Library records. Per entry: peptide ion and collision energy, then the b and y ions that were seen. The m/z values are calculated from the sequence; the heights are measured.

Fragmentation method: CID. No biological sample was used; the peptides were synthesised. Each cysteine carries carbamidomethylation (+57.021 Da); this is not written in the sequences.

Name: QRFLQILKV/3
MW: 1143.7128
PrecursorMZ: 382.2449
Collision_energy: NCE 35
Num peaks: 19
118.086 4 y1
216.621 4 b3^2
236.678 9 y4^2
246.181 11 y2
273.163 7 b4^2
285.167 2 b2
300.708 9 y5^2
337.193 74 b5^2
359.265 59 y3
393.735 11 b6^2
432.235 9 b3
450.277 4 b7^2
472.349 100 y4
508.834 4 y8^2
514.324 30 b8^2
545.319 28 b4
600.408 13 y5
673.378 13 b5
899.546 2 b7

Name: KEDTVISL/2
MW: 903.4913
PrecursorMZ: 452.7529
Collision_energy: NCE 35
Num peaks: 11
132.102 4 y1
219.134 55 y2
332.218 17 y3
343.690 1 b6^2
373.172 2 b3
387.206 14 b7^2
431.286 2 y4
474.219 2 b4
573.288 27 b5
686.372 100 b6
773.404 30 b7

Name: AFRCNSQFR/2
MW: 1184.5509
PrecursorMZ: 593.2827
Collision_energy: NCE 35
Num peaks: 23
175.119 20 y1
219.113 11 b2
269.143 2 y4^2
322.187 21 y2
325.147 2 b5^2
326.164 1 y5^2
368.663 7 b6^2
375.214 24 b3
406.179 6 y6^2
432.693 7 b7^2
450.246 16 y3
484.230 43 y7^2
506.227 10 b8^2
535.245 35 b4
537.278 45 y4
557.764 31 y8^2
649.287 26 b5
651.321 42 y5
736.320 18 b6
811.352 100 y6
864.378 63 b7
967.453 9 y7
1011.447 69 b8

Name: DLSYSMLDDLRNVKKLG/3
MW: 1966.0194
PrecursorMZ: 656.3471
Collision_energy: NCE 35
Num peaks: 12
229.118 4 b2
316.150 2 b3
317.218 1 y3
464.309 5 y8^2
521.822 3 y9^2
579.336 4 y10^2
635.878 6 y11^2
701.398 10 y12^2
744.914 33 y13^2
826.445 35 y14^2
869.961 100 y15^2
889.959 2 b15^2

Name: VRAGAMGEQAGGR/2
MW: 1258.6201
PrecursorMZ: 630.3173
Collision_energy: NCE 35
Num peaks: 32
232.140 3 y2
256.177 18 b2
289.162 10 y3
309.154 2 y6^2
322.171 2 b7^2
327.214 7 b3
360.199 13 y4
384.235 3 b4
386.692 3 b8^2
403.185 2 y8^2
438.703 10 y9^2
455.272 9 b5
467.214 5 y10^2
486.240 5 b10^2
488.258 50 y5
502.733 13 y11^2
514.751 5 b11^2
543.261 13 b12^2
580.783 13 y12^2
586.313 35 b6
617.300 14 y6
643.334 15 b7
674.322 48 y7
772.377 78 b8
805.362 35 y8
876.399 17 y9
900.436 22 b9
933.421 35 y10
971.473 21 b10
1004.458 100 y11
1028.494 9 b11
1085.516 17 b12

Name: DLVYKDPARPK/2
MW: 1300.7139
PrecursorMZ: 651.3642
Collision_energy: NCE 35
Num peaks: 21
229.118 8 b2
244.166 3 y2
328.187 13 b3
400.267 1 y3
406.243 2 y7^2
471.304 1 y4
487.775 10 y8^2
491.250 5 b4
529.785 7 b9^2
537.309 13 y9^2
568.357 100 y5
578.311 2 b10^2
593.851 20 y10^2
619.345 7 b5
683.383 26 y6
734.372 58 b6
811.478 16 y7
974.542 16 y8
1058.563 9 b9
1073.610 2 y9
1155.616 1 b10

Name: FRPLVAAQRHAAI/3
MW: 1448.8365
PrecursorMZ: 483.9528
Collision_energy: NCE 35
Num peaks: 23
203.139 7 y2
304.177 7 b2
307.195 7 b5^2
342.713 13 b6^2
378.232 3 b7^2
383.720 63 y7^2
411.235 13 y4
419.238 23 y8^2
468.772 20 y9^2
514.314 47 b4
520.312 27 b9^2
567.336 17 y5
573.841 7 y11^2
588.841 100 b10^2
613.382 40 b5
624.360 47 b11^2
651.891 7 y12^2
659.878 77 b12^2
684.419 23 b6
695.395 23 y6
755.456 3 b7
766.432 20 y7
837.469 17 y8

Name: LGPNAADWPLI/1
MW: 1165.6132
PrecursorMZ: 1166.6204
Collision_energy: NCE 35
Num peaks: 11
453.246 5 b5
524.283 7 b6
528.318 13 y4
639.310 17 b7
714.382 2 y6
785.419 2 y7
825.389 100 b8
922.442 7 b9
996.515 15 y9
1035.526 30 b10
1053.536 5 y10

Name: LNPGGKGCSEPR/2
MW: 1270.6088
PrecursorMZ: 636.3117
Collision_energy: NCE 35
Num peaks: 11
228.134 2 b2
272.172 14 y2
474.222 2 y9^2
488.246 1 y4
522.748 100 y10^2
579.770 5 y11^2
624.346 1 b7
705.298 10 y6
890.415 2 y8
1000.452 6 b10
1044.489 8 y10

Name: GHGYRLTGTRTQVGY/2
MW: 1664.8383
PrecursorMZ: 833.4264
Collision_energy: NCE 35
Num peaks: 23
252.109 6 b3
338.171 3 y3
415.172 6 b4
550.291 26 b10^2
571.274 23 b5
600.815 26 b11^2
626.344 9 y11^2
664.845 29 b12^2
684.358 11 b6
707.875 9 y12^2
714.379 9 b13^2
723.378 14 y6
736.386 31 y13^2
742.889 49 b14^2
785.405 20 b7
804.916 14 y14^2
824.426 100 y7
842.427 6 b8
881.448 34 y8
943.474 6 b9
982.495 49 y9
1095.579 71 y10
1099.576 6 b10

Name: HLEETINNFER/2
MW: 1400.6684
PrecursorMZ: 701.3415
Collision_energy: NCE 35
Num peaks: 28
251.150 30 b2
304.162 4 y2
340.162 1 y5^2
362.187 16 b6^2
380.193 5 b3
396.704 2 y6^2
447.227 2 y7^2
451.230 6 y3
476.230 1 b8^2
509.235 12 b4
511.749 3 y8^2
549.764 3 b9^2
565.273 10 y4
576.270 3 y9^2
610.283 9 b5
614.286 4 b10^2
632.812 4 y10^2
679.316 50 y5
723.367 5 b6
792.400 15 y6
837.410 6 b7
893.448 23 y7
951.453 3 b8
1022.490 29 y8
1098.521 4 b9
1151.533 100 y9
1227.564 9 b10
1264.617 17 y10

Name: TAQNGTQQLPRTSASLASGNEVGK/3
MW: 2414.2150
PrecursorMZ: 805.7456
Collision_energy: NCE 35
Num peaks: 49
301.151 2 b3
302.158 1 y6^2
303.203 3 y3
345.674 1 y7^2
381.193 2 y8^2
415.194 6 b4
432.245 3 y4
437.735 4 y9^2
472.215 2 b5
481.251 2 y10^2
546.288 5 y5
560.286 1 y12^2
573.263 3 b6
598.313 3 b11^2
603.310 27 y6
610.810 3 y13^2
648.836 4 b12^2
688.860 5 y14^2
690.342 33 y7
692.352 14 b13^2
701.321 5 b7
727.871 7 b14^2
737.386 100 y15^2
761.379 43 y8
771.387 10 b15^2
793.928 50 y16^2
827.929 15 b16^2
829.380 7 b8
857.958 13 y17^2
863.448 28 b17^2
874.463 8 y9
906.964 17 b18^2
921.987 16 y18^2
935.474 6 b19^2
942.464 12 b9
961.495 18 y10
972.511 15 y19^2
992.496 5 b20^2
1001.022 29 y20^2
1032.532 13 y11
1039.517 3 b10
1057.017 8 b21^2
1058.043 33 y21^2
1106.551 36 b22^2
1119.564 3 y12
1122.072 8 y22^2
1135.062 3 b23^2
1195.618 4 b11
1220.612 2 y13